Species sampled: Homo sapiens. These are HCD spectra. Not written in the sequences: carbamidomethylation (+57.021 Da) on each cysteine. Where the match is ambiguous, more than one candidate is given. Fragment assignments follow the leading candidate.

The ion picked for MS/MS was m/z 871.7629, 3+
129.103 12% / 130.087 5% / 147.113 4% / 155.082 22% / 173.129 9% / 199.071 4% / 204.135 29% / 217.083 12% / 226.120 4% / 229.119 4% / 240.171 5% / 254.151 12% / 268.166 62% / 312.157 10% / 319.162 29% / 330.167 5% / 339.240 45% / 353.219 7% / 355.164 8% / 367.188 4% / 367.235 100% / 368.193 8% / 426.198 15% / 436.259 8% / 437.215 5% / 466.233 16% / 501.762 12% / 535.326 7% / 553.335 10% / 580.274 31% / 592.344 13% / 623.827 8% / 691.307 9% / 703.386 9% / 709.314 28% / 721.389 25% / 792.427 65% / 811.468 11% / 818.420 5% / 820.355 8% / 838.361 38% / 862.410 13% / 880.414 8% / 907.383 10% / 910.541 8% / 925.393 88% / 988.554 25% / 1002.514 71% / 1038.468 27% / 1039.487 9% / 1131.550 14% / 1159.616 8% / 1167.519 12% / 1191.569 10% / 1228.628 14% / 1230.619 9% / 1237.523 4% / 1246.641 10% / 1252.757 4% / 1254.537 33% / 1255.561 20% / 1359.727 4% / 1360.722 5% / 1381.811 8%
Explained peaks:
| m/z | ion |
|---|---|
| 367.235 | b4 |
| 925.393 | y8 |
| 792.427 | b8 |
| 268.166 | b3 |
| 339.240 | a4 |
| 838.361 | y7 |
| 580.274 | y5 |
| 204.135 | y2 |
| 319.162 | y3 |
| 709.314 | y6 |
| 1038.468 | y9 |
| 988.554 | b10 |
| 721.389 | b7 |
| 155.082 | b2 |
| 466.233 | y4 |
| 426.198 | internal-PQEA |
| 1228.628 | b13-H2O |
| 592.344 | b6 |
| 1167.519 | y10 |
| 254.151 | internal-PVG |
| 129.103 | y1-H2O |
| 217.083 | internal-SE |
| 907.383 | y8-H2O |
| 312.157 | internal-LSE-H2O |
| 1246.641 | b13 |
| 703.386 | b7-H2O |
| 691.307 | y6-H2O |
| 820.355 | y7-H2O |
| 368.193 | internal-PVGN |
| 355.164 | y6²⁺ |
| 1159.616 | b12 |
| 130.087 | y1-NH3 |
| 1360.722 | b14 13C |
| 240.171 | a3 |
| 330.167 | internal-LSE |
| 1359.727 | b14 |
| 1237.523 | y11-NH3 |
| 199.071 | internal-SE-H2O |
| 226.120 | internal-PQ |
| 147.113 | y1 |
Interpretation: PGIVPQEAPVGNSLSELSEENFDGK
P(correct): 99%
Mods: none
Elemental formula: C113H177N29O42
Calculated monoisotopic mass: 2612.2606 Da
Mass error: +2.4 ppm
Bonds covered: 20 of 24
From protein: Protein transport protein Sec16A (SEC16A, O15027)
Precursor neutral mass: 2612.267 Da